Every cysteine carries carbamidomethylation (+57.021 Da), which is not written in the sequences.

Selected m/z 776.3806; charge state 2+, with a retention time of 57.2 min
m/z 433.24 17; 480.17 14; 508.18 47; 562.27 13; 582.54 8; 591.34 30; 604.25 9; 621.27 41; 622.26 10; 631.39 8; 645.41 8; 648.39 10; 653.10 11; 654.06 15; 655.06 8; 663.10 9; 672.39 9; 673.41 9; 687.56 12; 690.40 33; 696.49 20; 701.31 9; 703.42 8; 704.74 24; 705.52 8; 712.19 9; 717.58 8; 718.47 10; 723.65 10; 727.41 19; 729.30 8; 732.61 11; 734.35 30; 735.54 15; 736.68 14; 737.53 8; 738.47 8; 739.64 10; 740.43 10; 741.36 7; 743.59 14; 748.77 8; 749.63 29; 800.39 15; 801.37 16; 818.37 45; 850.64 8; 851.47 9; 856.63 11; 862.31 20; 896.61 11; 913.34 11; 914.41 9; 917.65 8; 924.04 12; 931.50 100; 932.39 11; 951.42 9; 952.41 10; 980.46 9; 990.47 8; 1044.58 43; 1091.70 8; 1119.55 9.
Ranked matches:
  [+27.9949]-DLNHLLQQESGNR (90%)
Bonds covered: 8 of 12
Matched peaks: 433.24 y4; 480.17 a4; 508.18 b4; 562.27 y5; 591.34 y10++; 604.25 b5-NH3; 621.27 b5; 622.26 b5 13C; 648.39 y11++; 690.40 y6; 734.35 b6; 735.54 b6 13C; 800.39 y7-H2O; 801.37 y7-NH3; 818.37 y7; 931.50 y8; 932.39 y8 13C; 990.47 b8; 1044.58 y9; 1119.55 b9

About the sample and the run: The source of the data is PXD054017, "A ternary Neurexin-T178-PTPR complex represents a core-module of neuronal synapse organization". Species listed for the study: Mus musculus and Rattus norvegicus. Experimental condition: material: brain membrane fraction; treatment: affinity purification with anti-NXPH1; method: Orbitrap Elite, CID top10. The enzyme used for digestion was trypsin. Which fragmentation method? CID. Fragment m/z values are accurate only to about 0.5.